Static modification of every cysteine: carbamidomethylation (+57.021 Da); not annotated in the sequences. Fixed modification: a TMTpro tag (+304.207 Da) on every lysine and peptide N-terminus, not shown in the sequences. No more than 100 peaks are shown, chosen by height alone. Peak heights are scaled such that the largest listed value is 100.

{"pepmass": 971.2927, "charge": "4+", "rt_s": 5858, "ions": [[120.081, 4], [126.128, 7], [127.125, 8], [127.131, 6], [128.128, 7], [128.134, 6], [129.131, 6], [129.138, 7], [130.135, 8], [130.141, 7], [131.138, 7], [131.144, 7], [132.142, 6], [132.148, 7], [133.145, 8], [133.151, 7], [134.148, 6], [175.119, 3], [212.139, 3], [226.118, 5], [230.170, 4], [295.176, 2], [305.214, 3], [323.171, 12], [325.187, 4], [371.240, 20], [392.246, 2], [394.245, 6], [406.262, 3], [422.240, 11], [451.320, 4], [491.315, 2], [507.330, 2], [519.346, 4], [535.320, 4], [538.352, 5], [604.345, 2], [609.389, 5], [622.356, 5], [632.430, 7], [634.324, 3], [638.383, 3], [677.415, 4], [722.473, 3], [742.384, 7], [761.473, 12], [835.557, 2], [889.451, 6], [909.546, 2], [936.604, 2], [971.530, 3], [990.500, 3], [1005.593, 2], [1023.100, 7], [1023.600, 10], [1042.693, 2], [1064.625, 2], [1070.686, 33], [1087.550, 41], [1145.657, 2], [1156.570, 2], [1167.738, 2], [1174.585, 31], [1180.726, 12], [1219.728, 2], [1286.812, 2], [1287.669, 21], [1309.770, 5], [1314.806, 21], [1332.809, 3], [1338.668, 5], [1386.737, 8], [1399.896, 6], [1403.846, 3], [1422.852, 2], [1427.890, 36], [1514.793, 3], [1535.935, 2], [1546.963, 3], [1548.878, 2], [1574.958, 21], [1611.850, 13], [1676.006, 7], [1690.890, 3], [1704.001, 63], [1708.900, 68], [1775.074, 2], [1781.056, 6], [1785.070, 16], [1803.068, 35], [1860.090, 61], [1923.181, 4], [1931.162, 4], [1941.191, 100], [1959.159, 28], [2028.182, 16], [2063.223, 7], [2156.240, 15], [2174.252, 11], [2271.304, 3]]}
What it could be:
* SVFKPFIFEVGVSQPPQVLSPTFGAQDPVR, very high, 99%
PTMs: only the fixed ones
Chemical formula: C170[13C]14H283N39[15N]4O48
Theoretical neutral mass: 3881.1377 Da
Error: +1.0 ppm
Backbone bonds with an ion: 25 of 29
Protein's organism: Rattus norvegicus
Residues whose order the peaks leave open: G24-D27, P28-V29
Matched peaks:
175.119 y1
371.240 y3
742.384 y7
889.451 y8
990.500 y9
1087.550 y10
1174.585 y11
1287.669 y12
1386.737 y13
1514.793 y14
1611.850 y15
1708.900 y16
392.246 b1
491.315 b2
638.383 b3
1070.686 b4
1167.738 b5
1314.806 b6
1427.890 b7
1574.958 b8
1704.001 b9
1803.068 b10
1860.090 b11
1959.159 b12
1023.600 b13++
2174.252 b14
2271.304 b15
1156.570 y11-H2O
1690.890 y16-H2O
1785.070 b10-H2O
2028.182 b13-H2O
2156.240 b14-H2O
1042.693 a4
1286.812 a6
1399.896 a7
1546.963 a8
1676.006 a9
1775.074 a10
1931.162 a12
226.118 int(QP)
323.171 int(QPP)
325.187 int(PQV)
422.240 int(PPQV)
535.320 int(PPQVL)
622.356 int(PPQVLS)
634.324 int(PFIFE)
120.081 Imm-F
305.214 cleaved tag
126.128 reporter ion
127.125 reporter ion
127.131 reporter ion
128.128 reporter ion
128.134 reporter ion
129.131 reporter ion
129.138 reporter ion
130.135 reporter ion
130.141 reporter ion
131.138 reporter ion
131.144 reporter ion
132.142 reporter ion
132.148 reporter ion
133.145 reporter ion
133.151 reporter ion
134.148 reporter ion

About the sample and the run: Sampled organism(s): Rattus norvegicus. Sample details: material: hippocampus; time: young adult (8 weeks old at start); tmt mix: ethanol gavage and water gavage rats; fraction: 22. The peptides result from digestion with trypsin. Data acquired on Q Exactive HF.